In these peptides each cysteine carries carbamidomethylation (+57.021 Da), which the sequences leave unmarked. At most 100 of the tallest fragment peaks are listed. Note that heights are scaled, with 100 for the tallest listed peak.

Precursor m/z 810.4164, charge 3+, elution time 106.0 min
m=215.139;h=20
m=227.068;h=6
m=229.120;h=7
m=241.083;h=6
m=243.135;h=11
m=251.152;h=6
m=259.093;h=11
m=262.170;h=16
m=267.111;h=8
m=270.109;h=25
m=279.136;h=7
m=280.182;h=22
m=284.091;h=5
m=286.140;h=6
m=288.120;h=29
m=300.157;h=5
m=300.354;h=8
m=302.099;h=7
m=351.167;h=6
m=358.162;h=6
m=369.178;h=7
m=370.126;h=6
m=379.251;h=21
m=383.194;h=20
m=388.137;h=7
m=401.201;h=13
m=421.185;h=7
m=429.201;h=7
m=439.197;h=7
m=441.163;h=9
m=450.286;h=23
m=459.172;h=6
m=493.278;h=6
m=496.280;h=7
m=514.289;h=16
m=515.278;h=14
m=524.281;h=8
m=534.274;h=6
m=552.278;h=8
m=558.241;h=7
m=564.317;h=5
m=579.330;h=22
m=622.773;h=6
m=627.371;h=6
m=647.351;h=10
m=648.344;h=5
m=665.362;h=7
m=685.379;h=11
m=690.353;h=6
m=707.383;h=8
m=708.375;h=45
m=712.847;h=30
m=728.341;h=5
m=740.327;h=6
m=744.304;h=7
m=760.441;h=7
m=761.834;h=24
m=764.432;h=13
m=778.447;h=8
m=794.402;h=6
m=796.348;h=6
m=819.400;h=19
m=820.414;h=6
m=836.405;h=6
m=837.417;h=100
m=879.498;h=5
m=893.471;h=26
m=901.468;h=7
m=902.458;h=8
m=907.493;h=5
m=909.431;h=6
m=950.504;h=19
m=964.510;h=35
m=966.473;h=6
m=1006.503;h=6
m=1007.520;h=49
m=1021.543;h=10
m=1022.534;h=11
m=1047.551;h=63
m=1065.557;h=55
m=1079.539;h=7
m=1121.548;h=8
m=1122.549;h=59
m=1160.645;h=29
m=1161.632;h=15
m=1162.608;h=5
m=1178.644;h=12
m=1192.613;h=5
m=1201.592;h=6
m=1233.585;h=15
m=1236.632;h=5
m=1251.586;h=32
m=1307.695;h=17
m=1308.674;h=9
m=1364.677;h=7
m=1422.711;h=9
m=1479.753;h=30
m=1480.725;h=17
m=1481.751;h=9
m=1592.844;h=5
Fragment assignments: int(TL) 215.139; int(VE) 229.120; int(EE-H2O) 241.083; int(LE) 243.135; int(IH) 251.152; int(EE) 259.093; y2-H2O 262.170; int(HE) 267.111; b3-H2O 270.109; y2 280.182; int(EDG-H2O) 284.091; int(DGL) 286.140; b3 288.120; int(GLE) 300.157; int(EDG) 302.099; int(LED) 358.162; int(EEE-H2O) 370.126; y3 379.251; b4-H2O 383.194; int(EEE) 388.137; b4 401.201; int(GLEE) 429.201; int(HEAT) 439.197; y4 450.286; int(EEEA) 459.172; int(LIHE) 493.278; b5-H2O 496.280; b5 514.289; b10-H2O++ 524.281; y5 579.330; b6 627.371; y6-H2O 690.353; y6 708.375; b7 764.432; y7-H2O 819.400; y7 837.417; b8 893.471; y8 950.504; b9 964.510; y18-NH3++ 1006.503; y9 1007.520; b10-H2O 1047.551; b10 1065.557; y10 1122.549; b11-H2O 1160.645; b11 1178.644; y11-H2O 1233.585; y11 1251.586; b12 1307.695; y12 1364.677; b13 1422.711; b14 1479.753; b15 1592.844
Best candidate: DATLLIHEATLEDGLEEEAVEK(+4.03), 99%
Modified residues: a SILAC label on K22 | Bond coverage: 18 of 21 | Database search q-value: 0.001 | From protein: Zinc phosphodiesterase ELAC protein 2 (ELAC2, Q9BQ52) | Location: 679-700 | Residues the ladder does not order: D1-T3, E21-K22

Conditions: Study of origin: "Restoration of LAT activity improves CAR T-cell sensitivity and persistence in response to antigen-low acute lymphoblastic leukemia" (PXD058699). Biological source: Homo sapiens. Sample conditions: strain: Jurkat (CD22BBz CAR clone) co-incubated with NALM6; material: cells; time: 15 min co-incubation; extract: phosphopeptides (TiO2 and Fe-NTA enrichment); fraction: high pH fraction 11. Protease for the digest: trypsin. Fragmentation was carried out by HCD, with Q Exactive HF-X as the instrument.